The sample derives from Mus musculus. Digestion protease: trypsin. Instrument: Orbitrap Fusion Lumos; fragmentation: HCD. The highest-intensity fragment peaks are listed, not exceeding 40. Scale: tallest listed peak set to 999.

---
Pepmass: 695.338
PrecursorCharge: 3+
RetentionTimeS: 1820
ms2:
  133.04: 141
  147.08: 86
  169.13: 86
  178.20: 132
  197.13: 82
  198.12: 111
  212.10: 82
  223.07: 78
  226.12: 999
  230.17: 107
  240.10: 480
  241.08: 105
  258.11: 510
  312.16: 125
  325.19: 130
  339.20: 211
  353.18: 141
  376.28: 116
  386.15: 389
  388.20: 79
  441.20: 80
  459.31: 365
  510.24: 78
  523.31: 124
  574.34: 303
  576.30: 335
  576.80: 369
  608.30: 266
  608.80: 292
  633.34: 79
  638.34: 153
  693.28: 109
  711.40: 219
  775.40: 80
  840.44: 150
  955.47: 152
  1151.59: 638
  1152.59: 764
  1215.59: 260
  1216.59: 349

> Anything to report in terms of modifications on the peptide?
Yes, it has carbamidomethylation on C4, oxidation on M14 and a TMT 6/10/11-plex tag on K15.

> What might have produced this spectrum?
EQIC(+57.02)PQIPVDEHDM(+15.99)K(+229.16) (confidence 99%)

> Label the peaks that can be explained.
376.28 = y1, 523.31 = y2, 638.34 = y3, 775.40 = y4, 388.20 = y4++, 510.24 = y6++, 1215.59 = y8, 608.30 = y8++, 258.11 = b2, 459.31 = y2-CH4SO, 574.34 = y3-CH4SO, 711.40 = y4-CH4SO, 840.44 = y5-CH4SO, 955.47 = y6-CH4SO, 1151.59 = y8-CH4SO, 576.30 = y8-CH4SO++, 240.10 = b2-H2O, 241.08 = b2-NH3, 353.18 = b3-H2O, 312.16 = int. PVD, 339.20 = int. PQI, 386.15 = int. C(+57.02)PQ, 441.20 = int. PVDE, 693.28 = int. PVDEHD, 133.04 = immonium C(cam), 230.17 = intact tag, 576.80 = y8-CH4SO++ 13C, 608.80 = y8++ 13C, 1152.59 = y8-CH4SO 13C, 1216.59 = y8 13C

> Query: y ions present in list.
y1, y2, y3, y4, y6 and y8.

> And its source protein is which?
5-formyltetrahydrofolate cyclo-ligase (Mthfs, Q9D110), residues 177 to 191 (not unique: other genes encoding it, 1).

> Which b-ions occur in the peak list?
b2.

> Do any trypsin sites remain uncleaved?
No.